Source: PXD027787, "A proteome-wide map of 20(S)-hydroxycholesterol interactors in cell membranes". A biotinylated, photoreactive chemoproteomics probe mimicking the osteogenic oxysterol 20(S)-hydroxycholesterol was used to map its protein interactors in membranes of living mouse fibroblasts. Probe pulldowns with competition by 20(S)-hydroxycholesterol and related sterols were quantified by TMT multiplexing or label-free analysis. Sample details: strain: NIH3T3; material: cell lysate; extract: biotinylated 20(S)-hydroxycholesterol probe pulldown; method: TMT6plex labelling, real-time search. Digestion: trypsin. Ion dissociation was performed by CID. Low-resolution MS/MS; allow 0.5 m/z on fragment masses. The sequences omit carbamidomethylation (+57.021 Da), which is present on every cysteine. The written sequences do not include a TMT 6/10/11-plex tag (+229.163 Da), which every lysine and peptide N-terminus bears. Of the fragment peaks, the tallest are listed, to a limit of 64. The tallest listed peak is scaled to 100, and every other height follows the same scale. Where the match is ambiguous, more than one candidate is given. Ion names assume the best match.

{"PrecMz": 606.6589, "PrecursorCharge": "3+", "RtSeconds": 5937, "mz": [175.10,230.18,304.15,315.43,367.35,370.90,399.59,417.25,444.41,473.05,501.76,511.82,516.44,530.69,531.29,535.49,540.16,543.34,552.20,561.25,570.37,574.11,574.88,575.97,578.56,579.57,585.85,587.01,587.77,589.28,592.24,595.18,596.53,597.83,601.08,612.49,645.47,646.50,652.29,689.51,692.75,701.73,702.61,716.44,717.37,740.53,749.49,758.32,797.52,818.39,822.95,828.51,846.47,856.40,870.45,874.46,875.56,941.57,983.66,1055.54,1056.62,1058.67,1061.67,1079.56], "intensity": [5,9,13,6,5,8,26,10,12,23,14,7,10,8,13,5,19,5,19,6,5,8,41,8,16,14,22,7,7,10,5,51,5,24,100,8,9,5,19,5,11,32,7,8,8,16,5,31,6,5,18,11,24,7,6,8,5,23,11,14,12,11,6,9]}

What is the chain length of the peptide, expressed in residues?
Its length is 15 residues.

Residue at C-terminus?
Arginine, written R.

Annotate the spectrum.
prec-18(3+): 601.08
b12(2+): 701.73
b13(2+): 758.32
b7(2+): 473.05
b9(2+): 552.20
b11(2+): 652.29
y10(2+): 540.16
b10-18(2+): 578.56
b5: 740.53
b8(2+): 501.76
y2: 304.15
b2: 444.41
b8-18: 983.66
y4: 516.44
y3: 417.25
y5: 645.47
y8: 874.46
y6: 716.44
b4: 612.49
b6: 797.52
y1: 175.10
y8 M+1: 875.56

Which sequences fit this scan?
TLPAQGM(ox)GTAEVLER [99%]